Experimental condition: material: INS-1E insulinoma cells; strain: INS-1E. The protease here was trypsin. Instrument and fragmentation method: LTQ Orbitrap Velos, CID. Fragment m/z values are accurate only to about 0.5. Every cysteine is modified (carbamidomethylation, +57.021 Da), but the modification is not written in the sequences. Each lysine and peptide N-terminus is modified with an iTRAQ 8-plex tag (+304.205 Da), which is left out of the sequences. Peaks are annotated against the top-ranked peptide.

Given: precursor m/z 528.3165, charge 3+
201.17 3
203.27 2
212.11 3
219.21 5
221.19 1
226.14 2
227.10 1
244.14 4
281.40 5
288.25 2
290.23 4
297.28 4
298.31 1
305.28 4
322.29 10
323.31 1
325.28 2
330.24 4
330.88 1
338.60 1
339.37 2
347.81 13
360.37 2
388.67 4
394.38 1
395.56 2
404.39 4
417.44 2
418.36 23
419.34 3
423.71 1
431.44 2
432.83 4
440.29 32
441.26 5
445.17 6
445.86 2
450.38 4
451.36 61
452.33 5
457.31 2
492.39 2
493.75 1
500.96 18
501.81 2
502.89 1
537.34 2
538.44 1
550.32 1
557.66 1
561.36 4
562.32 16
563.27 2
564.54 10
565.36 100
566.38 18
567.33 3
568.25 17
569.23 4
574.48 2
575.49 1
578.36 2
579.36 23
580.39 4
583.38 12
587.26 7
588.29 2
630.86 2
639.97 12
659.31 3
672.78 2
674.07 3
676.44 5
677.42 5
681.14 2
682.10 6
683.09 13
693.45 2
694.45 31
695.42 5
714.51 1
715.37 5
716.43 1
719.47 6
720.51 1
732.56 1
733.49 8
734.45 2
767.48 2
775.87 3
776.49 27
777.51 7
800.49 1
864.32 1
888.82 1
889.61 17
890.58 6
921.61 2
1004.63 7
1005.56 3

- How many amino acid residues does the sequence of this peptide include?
  Residue count: 9.

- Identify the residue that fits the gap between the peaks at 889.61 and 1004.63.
  The difference is 115.02, which corresponds to aspartate (D), residue mass 115.03.

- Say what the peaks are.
  451.36: y1, 579.36: y2, 694.45: y3, 347.81: y3^2, 404.39: y4^2, 432.83: y5^2, 583.38: y8^2, 418.36: b1, 565.36: b2, 719.47: b4, 776.49: b5, 889.61: b6, 1004.63: b7, 561.36: y2-H2O, 562.32: y2-NH3, 676.44: y3-H2O, 677.42: y3-NH3, 500.96: y7-H2O^2, 419.34: b1+i, 563.27: y2-NH3+i, 566.38: b2+i, 580.39: y2+i, 695.42: y3+i, 720.51: b4+i, 777.51: b5+i, 890.58: b6+i, 1005.56: b7+i

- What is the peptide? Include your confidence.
  LFPGGLDQK
Probability correct: 99%